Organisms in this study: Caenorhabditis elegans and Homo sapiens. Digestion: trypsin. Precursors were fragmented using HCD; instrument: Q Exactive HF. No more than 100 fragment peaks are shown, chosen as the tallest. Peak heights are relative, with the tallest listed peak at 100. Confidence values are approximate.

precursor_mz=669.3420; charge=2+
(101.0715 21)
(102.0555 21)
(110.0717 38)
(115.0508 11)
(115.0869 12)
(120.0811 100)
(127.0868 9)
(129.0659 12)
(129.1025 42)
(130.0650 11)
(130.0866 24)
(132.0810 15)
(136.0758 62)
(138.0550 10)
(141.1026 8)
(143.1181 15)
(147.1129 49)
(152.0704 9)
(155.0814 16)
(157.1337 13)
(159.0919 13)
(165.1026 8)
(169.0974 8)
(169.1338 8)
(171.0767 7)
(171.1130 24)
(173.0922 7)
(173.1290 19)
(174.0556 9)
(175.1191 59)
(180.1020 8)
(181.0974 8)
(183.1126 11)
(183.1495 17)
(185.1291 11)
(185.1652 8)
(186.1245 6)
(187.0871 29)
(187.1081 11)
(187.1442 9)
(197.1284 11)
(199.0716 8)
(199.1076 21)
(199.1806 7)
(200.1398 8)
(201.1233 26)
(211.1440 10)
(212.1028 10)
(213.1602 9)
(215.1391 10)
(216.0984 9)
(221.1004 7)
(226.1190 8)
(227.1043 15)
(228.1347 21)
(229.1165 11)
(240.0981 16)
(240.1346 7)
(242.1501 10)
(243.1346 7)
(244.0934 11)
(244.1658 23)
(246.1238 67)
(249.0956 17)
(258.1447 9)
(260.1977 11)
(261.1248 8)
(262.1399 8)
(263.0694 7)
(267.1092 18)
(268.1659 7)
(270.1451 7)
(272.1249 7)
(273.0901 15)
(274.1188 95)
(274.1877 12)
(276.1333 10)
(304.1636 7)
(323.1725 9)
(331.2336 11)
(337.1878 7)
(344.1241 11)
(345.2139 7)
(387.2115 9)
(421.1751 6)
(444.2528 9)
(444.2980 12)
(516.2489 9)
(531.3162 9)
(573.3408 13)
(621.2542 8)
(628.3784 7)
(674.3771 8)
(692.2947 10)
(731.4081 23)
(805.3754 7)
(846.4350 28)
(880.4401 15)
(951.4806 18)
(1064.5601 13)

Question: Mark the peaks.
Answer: 147.1129 -> y1, 260.1977 -> y2, 331.2336 -> y3, 531.3162 -> y5, 880.4401 -> y8, 951.4806 -> y9, 1064.5601 -> y10, 274.1188 -> b2, 129.1025 -> y1-18, 130.0866 -> y1-17, 246.1238 -> a2, 242.1501 -> int. LAG, 272.1249 -> int. AEA, 421.1751 -> int. AGYE, 102.0555 -> imm. E, 136.0758 -> imm. Y, 159.0919 -> imm. W

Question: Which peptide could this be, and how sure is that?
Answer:
* SWLAGYEAEAIK, 99%

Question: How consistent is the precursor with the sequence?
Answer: theoretical_mz=669.3404; error=+2.3 ppm.

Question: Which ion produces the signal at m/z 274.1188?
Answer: The signal at m/z 274.1188 corresponds to b2, namely the first 2 residues (SW), charge 1+.

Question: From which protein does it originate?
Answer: Inactive angiotensin-converting enzyme-related protein (acn-1, Q18581, Caenorhabditis elegans), residues 183 to 194.

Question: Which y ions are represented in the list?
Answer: y1, y2, y3, y5, y8, y9 and y10.